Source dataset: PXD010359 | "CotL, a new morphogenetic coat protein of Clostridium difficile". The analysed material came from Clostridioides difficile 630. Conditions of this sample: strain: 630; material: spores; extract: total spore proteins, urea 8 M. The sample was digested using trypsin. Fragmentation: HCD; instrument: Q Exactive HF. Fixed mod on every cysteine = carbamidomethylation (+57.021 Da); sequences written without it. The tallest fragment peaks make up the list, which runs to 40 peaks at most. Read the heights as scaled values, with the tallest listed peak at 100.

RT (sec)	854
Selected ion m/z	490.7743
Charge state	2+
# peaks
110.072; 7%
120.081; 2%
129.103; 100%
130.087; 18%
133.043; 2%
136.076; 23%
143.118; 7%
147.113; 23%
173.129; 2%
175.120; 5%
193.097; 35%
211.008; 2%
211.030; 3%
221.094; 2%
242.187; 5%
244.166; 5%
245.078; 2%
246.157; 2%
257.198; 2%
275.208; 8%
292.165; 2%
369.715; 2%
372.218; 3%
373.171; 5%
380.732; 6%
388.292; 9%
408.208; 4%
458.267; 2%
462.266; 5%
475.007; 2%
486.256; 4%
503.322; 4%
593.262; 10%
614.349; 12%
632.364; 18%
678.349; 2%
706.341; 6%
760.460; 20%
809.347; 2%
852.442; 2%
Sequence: GYKEDLKK (prob. 99%)
PTMs: none | Elemental formula: C44H73N11O14 | Intensity explained: 87% | Measured neutral mass: 979.534 Da | Order not shown by the fragments: none
Explained peaks: 129.10: y1-H2O; 130.09: y1-NH3; 136.08: immonium Y; 147.11: y1; 193.10: a2; 221.09: b2; 242.19: internal LK; 245.08: internal ED; 257.20: y2-H2O; 275.21: y2; 292.17: internal YK; 372.22: y6-NH3 2+; 373.17: internal KED; 380.73: y6 2+; 388.29: y3; 462.27: y7 2+; 486.26: internal KEDL; 503.32: y4; 593.26: b5; 614.35: y5-H2O; 632.36: y5; 678.35: a6; 706.34: b6; 760.46: y6